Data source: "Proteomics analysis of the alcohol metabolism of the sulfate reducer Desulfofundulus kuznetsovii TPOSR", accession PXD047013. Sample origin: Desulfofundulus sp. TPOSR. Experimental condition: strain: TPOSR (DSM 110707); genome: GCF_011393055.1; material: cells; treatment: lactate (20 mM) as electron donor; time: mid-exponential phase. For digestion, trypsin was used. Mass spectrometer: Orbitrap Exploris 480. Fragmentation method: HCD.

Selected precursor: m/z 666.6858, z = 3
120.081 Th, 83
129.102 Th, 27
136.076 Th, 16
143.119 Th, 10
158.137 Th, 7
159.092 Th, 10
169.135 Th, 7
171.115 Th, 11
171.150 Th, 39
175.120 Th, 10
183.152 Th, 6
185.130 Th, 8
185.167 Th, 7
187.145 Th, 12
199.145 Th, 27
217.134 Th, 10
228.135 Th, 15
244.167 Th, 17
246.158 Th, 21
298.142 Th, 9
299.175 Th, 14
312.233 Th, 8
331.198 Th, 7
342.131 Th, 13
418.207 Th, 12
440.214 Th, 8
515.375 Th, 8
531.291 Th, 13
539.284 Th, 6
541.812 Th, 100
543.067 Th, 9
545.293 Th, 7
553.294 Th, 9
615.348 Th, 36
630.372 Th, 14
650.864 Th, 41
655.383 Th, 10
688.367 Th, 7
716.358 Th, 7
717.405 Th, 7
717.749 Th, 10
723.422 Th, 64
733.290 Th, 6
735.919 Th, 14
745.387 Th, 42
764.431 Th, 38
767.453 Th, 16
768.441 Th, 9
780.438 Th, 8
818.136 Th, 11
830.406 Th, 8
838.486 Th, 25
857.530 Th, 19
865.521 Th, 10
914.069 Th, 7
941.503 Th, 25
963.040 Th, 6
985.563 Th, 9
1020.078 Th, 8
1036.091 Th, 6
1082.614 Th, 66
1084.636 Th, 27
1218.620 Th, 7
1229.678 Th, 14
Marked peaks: 745.387: y7 | 941.503: y9 | 246.158: y2 | 136.076: imm. Y | 228.135: b3 | 531.291: y5 | 418.207: y4 | 175.120: y1 | 1218.620: y11
Peptide call: GGLPAEAALYNPVDVLGDAR (strong, 90%)
PTMs: none; Backbone bonds with an ion: 8 of 19; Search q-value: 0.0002; Protein match: Acetyltransferase (SAMN02745219_01243, A0A1M6ELP2); Location: 309-328